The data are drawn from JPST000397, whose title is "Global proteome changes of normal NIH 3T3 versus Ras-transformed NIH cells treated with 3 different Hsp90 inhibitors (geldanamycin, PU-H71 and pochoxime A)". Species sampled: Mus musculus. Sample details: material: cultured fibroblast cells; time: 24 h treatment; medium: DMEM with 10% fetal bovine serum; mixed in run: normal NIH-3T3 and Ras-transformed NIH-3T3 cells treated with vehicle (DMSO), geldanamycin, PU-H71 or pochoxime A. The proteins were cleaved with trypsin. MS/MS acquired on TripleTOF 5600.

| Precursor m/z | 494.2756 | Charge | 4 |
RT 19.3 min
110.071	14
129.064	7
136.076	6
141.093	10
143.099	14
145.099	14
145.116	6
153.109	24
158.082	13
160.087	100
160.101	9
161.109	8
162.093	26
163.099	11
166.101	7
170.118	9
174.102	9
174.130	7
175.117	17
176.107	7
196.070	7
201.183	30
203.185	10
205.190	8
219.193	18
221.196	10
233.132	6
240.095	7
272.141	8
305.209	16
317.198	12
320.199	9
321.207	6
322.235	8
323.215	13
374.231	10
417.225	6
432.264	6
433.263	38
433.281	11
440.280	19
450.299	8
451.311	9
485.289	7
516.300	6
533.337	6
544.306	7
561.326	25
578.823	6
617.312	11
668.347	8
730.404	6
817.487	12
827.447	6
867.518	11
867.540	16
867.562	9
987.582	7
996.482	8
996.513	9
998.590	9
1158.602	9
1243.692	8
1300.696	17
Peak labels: 175.117 -> y1 +R, 867.540 -> y4 +PYK[+304.2054], 998.590 -> y5 +M, 578.823 -> y7++ +SA, 1243.692 -> y8 +S, 1300.696 -> y9 +G, 433.263 -> b1 +[+304.2054]-Q, 561.326 -> b2 +Q, 544.306 -> b2-NH3, 533.337 -> a2, 136.076 -> imm. Y
Best hit: [+304.2054]-QQIGSSAMPYK[+304.2054]R - 90%
Modified residues: an iTRAQ 8-plex tag on the N-terminus and an iTRAQ 8-plex tag on K11 | Molecular formula: C72[13C]14H144N24[15N]2O24S | Theoretical neutral mass: 1973.0978 Da | Precursor mass error: -12.4 ppm | Intensity explained: 19% | Protein match: Adenylosuccinate lyase (Adsl, P54822) | Position in protein: 285-296 | Species: Mus musculus | Neutral mass: 1973.073 Da